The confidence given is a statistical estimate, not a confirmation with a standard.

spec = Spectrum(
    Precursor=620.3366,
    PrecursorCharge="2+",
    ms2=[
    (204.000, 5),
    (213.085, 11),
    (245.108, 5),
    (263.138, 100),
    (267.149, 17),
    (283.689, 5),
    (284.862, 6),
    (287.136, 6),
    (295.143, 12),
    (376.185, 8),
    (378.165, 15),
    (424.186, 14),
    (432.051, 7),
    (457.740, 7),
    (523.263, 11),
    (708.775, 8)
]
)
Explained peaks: y2 +PF at 263.138, y3 +D at 378.165, b2 +FF at 295.143, b3 +E at 424.186, a2 at 267.149, DP internal at 213.085, FEV internal at 376.185
Peptide candidates:
#1 FFEVILIDPF [very strong, 99%]
Modified residues: none
Molecular formula: C64H90N10O15
Calculated monoisotopic mass: 1238.6587 Da
Matched intensity: 75%
Cleavages seen: 4 of 9
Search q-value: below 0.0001
From protein: Large ribosomal subunit protein eL15 (RPL15, P61313)
Protein's organism: Homo sapiens
Neutral mass: 1238.659 Da
Peptide ends: one end was not made by the enzyme

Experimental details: The sample was obtained from Homo sapiens. Protease used: trypsin. The spectra were recorded on Q Exactive. Multiply charged fragments may be listed at their singly charged m/z, since the data were charge-deconvoluted.